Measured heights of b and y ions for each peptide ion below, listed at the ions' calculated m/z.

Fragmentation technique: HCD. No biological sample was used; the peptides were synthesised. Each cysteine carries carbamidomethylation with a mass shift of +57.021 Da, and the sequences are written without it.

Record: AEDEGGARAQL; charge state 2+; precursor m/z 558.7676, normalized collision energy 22
[132.102, 9] (y1); [201.087, 86] (b2)
[260.160, 10] (y2); [316.114, 45] (b3)
[331.198, 11] (y3); [393.672, 2] (b8++)
[401.214, 1] (y8++); [429.191, 4] (b9++)
[445.157, 41] (b4); [458.728, 33] (y9++)
[487.299, 21] (y4); [493.220, 95] (b10++)
[502.178, 10] (b5); [523.249, 13] (y10++)
[615.357, 34] (y6); [630.237, 7] (b7)
[672.379, 100] (y7); [786.338, 16] (b8)
[801.421, 29] (y8); [857.375, 16] (b9)
[916.448, 82] (y9); [985.433, 10] (b10)

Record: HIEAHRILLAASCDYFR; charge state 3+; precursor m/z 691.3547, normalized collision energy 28
[175.119, 7] (y1); [251.150, 34] (b2)
[372.699, 2] (b6++); [380.193, 2] (b3)
[429.241, 3] (b7++); [485.251, 12] (y3)
[485.783, 8] (b8++); [542.325, 10] (b9++)
[577.843, 8] (b10++); [600.278, 2] (y4)
[613.362, 3] (b11++); [656.878, 2] (b12++)
[794.407, 8] (b14++); [811.417, 7] (y13++)
[846.936, 12] (y14++); [911.457, 100] (y15++)
[918.377, 6] (y7); [967.999, 35] (y16++)
[989.415, 8] (y8); [1102.499, 5] (y9)

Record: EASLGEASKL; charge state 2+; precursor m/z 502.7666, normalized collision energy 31
[132.102, 10] (y1); [201.087, 17] (b2)
[260.197, 27] (y2); [288.119, 8] (b3)
[347.229, 17] (y3); [359.211, 2] (y7++)
[402.727, 2] (y8++); [418.266, 24] (y4)
[458.225, 4] (b5); [547.309, 12] (y5)
[604.330, 100] (y6); [717.414, 16] (y7)
[804.446, 36] (y8); [875.483, 6] (y9)

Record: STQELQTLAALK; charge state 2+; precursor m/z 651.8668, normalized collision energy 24
[147.113, 22] (y1); [189.087, 26] (b2)
[260.197, 21] (y2); [317.146, 14] (b3)
[331.234, 30] (y3); [402.271, 34] (y4)
[429.276, 3] (y8++); [446.188, 52] (b4)
[515.355, 20] (y5); [557.827, 99] (y10++)
[559.272, 32] (b5); [608.351, 14] (y11++)
[616.403, 57] (y6); [687.331, 11] (b6)
[744.461, 97] (y7); [788.378, 7] (b7)
[857.545, 86] (y8); [901.463, 7] (b8)
[972.500, 9] (b9); [986.588, 100] (y9)
[1043.537, 9] (b10); [1114.647, 40] (y10)
[1156.621, 7] (b11)

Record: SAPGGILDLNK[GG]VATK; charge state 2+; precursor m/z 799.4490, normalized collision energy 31
[147.113, 4] (y1); [159.076, 2] (b2)
[248.160, 7] (y2); [319.198, 10] (y3)
[370.172, 2] (b5); [418.266, 4] (y4)
[483.256, 2] (b6); [558.325, 1] (y9++)
[643.377, 2] (y11++); [660.404, 4] (y5)
[671.888, 3] (y12++); [720.414, 100] (y13++)
[755.933, 3] (y14++); [774.447, 7] (y6)
[887.531, 9] (y7); [1002.558, 22] (y8)
[1115.642, 21] (y9); [1228.726, 3] (y10)
[1285.747, 3] (y11); [1342.769, 5] (y12)
[1439.822, 2] (y13)

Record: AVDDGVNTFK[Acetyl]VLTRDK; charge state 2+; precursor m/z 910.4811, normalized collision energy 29
[147.113, 11] (y1); [171.113, 22] (b2)
[262.140, 3] (y2); [286.140, 10] (b3)
[401.167, 4] (b4); [418.241, 17] (y3)
[458.188, 37] (b5); [519.289, 35] (y4)
[557.257, 14] (b6); [575.335, 3] (y9++)
[632.373, 77] (y5); [681.891, 11] (y11++)
[710.401, 72] (y12++); [731.441, 42] (y6)
[767.915, 54] (y13++); [772.347, 8] (b8)
[825.428, 67] (y14++); [874.963, 10] (y15++)
[919.416, 4] (b9); [1048.615, 46] (y8)
[1089.521, 4] (b10); [1149.663, 48] (y9)
[1188.589, 4] (b11); [1263.706, 100] (y10)
[1362.774, 10] (y11); [1419.795, 15] (y12)
[1534.822, 4] (y13); [1649.849, 16] (y14)